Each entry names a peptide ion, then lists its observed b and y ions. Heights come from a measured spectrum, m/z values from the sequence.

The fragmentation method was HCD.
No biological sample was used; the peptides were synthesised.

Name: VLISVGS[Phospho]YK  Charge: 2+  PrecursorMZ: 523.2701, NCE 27
147.113 ... 40 [y1+]
213.160 ... 930 [b2+]
310.176 ... 40 [y2+]
326.244 ... 90 [b3+]
413.276 ... 30 [b4+]
417.194 ... 110 [y7++]
473.736 ... 20 [y8++]
477.174 ... 20 [y3+]
534.196 ... 70 [y4+]
633.264 ... 140 [y5+]
720.296 ... 720 [y6+]
833.380 ... 1000 [y7+]
946.465 ... 130 [y8+]

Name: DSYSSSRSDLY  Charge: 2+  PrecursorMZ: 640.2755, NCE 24
182.081 ... 680 [y1+]
203.066 ... 170 [b2+]
295.165 ... 190 [y2+]
366.130 ... 140 [b3+]
410.192 ... 20 [y3+]
453.162 ... 160 [b4+]
493.197 ... 150 [b9++]
497.224 ... 40 [y4+]
539.246 ... 410 [y9++]
540.194 ... 20 [b5+]
549.739 ... 230 [b10++]
582.762 ... 20 [y10++]
653.325 ... 70 [y5+]
740.357 ... 240 [y6+]
783.327 ... 120 [b7+]
827.389 ... 540 [y7+]
870.359 ... 50 [b8+]
914.421 ... 1000 [y8+]
985.386 ... 540 [b9+]
1077.485 ... 230 [y9+]
1098.470 ... 880 [b10+]

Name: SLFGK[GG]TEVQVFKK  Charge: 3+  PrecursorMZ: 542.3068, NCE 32
147.113 ... 260 [y1+]
201.123 ... 390 [b2+]
275.208 ... 190 [y2+]
422.276 ... 280 [y3+]
521.345 ... 210 [y4+]
610.854 ... 340 [y9++]
639.364 ... 500 [y10++]
649.403 ... 210 [y5+]
712.898 ... 1000 [y11++]
748.472 ... 150 [y6+]
877.514 ... 180 [y7+]
978.562 ... 490 [y8+]

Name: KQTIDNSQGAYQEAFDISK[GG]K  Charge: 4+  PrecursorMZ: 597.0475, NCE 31
147.113 ... 140 [y1+]
257.161 ... 100 [b2+]
293.663 ... 30 [b5++]
295.187 ... 40 [y4++]
350.685 ... 80 [b6++]
352.701 ... 40 [y5++]
358.208 ... 140 [b3+]
389.251 ... 250 [y2+]
394.201 ... 420 [b7++]
426.235 ... 160 [y6++]
458.230 ... 30 [b8++]
471.293 ... 290 [b4+]
476.283 ... 1000 [y3+]
486.741 ... 130 [b9++]
522.259 ... 40 [b10++]
586.320 ... 440 [b5+]
589.367 ... 660 [y4+]
603.791 ... 90 [b11++]
671.836 ... 300 [y10++]
700.362 ... 480 [b6+]
704.394 ... 1000 [y5+]
707.354 ... 110 [y11++]
732.342 ... 130 [b13++]
735.865 ... 400 [y12++]
787.394 ... 280 [b7+]
799.894 ... 50 [y13++]
843.410 ... 40 [y14++]
851.462 ... 870 [y6+]
915.453 ... 80 [b8+]
922.499 ... 560 [y7+]
955.450 ... 40 [b17++]
972.474 ... 60 [b9+]
1043.512 ... 150 [b10+]
1051.542 ... 400 [y8+]
1179.600 ... 90 [y9+]
1206.575 ... 70 [b11+]

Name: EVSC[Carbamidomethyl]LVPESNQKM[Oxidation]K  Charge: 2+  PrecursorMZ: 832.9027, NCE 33
147.113 ... 10 [y1+]
229.118 ... 60 [b2+]
294.148 ... 40 [y2+]
316.150 ... 20 [b3+]
422.243 ... 40 [y3+]
476.181 ... 70 [b4+]
489.240 ... 40 [y8++]
550.302 ... 10 [y4+]
589.265 ... 160 [b5+]
664.345 ... 20 [y5+]
675.331 ... 20 [y11++]
688.333 ... 40 [b6+]
718.847 ... 30 [y12++]
751.377 ... 70 [y6+]
768.381 ... 20 [y13++]
785.386 ... 10 [b7+]
880.419 ... 30 [y7+]
977.472 ... 1000 [y8+]
1076.541 ... 160 [y9+]
1189.625 ... 50 [y10+]
1349.655 ... 20 [y11+]
1436.687 ... 20 [y12+]

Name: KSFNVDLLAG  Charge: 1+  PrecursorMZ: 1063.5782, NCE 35
216.134 ... 80 [b2+]
260.160 ... 10 [y3+]
363.203 ... 200 [b3+]
477.246 ... 220 [b4+]
576.314 ... 800 [b5+]
691.341 ... 1000 [b6+]
804.425 ... 680 [b7+]
917.509 ... 480 [b8+]
988.546 ... 210 [b9+]

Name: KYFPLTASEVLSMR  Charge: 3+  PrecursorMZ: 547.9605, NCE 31
175.119 ... 140 [y1+]
253.641 ... 40 [y4++]
268.647 ... 10 [b4++]
292.166 ... 20 [b2+]
303.176 ... 20 [y5++]
306.159 ... 90 [y2+]
375.713 ... 50 [b6++]
393.191 ... 580 [y3+]
411.231 ... 20 [b7++]
439.234 ... 170 [b3+]
506.276 ... 1000 [y4+]
536.287 ... 150 [b4+]
605.344 ... 680 [y5+]
649.371 ... 240 [b5+]
734.387 ... 290 [y6+]
750.419 ... 170 [b6+]
821.419 ... 500 [y7+]
892.456 ... 170 [y8+]
908.488 ... 70 [b8+]
993.503 ... 70 [y9+]
1037.530 ... 260 [b9+]
1136.599 ... 70 [b10+]

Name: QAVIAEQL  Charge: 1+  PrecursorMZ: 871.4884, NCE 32
200.103 ... 380 [b2+]
260.160 ... 160 [y2+]
299.171 ... 1000 [b3+]
389.203 ... 30 [y3+]
412.255 ... 160 [b4+]
460.240 ... 50 [y4+]
483.293 ... 120 [b5+]
573.324 ... 40 [y5+]
612.335 ... 80 [b6+]
740.394 ... 40 [b7+]